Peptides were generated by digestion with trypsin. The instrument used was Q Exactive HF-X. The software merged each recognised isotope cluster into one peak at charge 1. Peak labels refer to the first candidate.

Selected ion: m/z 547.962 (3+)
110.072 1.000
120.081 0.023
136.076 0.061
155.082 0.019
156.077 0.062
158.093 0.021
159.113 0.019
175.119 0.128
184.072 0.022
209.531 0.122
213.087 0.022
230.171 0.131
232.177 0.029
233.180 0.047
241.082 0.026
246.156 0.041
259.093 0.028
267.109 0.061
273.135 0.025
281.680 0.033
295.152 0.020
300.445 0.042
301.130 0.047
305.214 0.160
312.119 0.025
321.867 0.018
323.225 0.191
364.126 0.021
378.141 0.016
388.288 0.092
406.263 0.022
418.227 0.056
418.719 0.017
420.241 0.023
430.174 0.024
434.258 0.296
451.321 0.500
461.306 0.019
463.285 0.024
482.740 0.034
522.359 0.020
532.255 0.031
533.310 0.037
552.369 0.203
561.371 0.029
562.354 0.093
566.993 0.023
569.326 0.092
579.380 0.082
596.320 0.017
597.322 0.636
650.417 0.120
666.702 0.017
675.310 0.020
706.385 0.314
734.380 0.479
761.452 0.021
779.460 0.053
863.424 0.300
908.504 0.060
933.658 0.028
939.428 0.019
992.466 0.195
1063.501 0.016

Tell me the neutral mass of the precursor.
Evaluating 3 × (m/z − 1.00728) gives 1640.864 Da.

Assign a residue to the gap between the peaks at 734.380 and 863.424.
It works out to 129.044, which fits glutamate (E) (residue mass 129.043).

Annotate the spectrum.
110.07 [immonium H], 136.08 [immonium Y], 241.08 [internal EE-H2O], 259.09 [internal EE], 267.11 [internal HE], 273.14 [internal YH-CO], 281.68 [y2-NH3 2+], 301.13 [internal YH], 305.21 [intact tag], 406.26 [a1], 430.17 [internal YHE], 434.26 [b1], 451.32 [y1], 532.26 [b6 2+], 561.37 [y2-H2O], 562.35 [y2-NH3], 569.33 [a2], 579.38 [y2], 597.32 [b2], 650.42 [y3], 706.39 [a3], 734.38 [b3], 761.45 [y4-H2O], 779.46 [y4], 863.42 [b4], 908.50 [y5], 992.47 [b5], 1063.50 [b6]

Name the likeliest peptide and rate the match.
1. (tmtpro)-EYHEEAQK(tmtpro) - almost certain, 99%

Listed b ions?
b1, b2, b3, b4, b5 and b6.

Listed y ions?
y1, y2, y3, y4 and y5.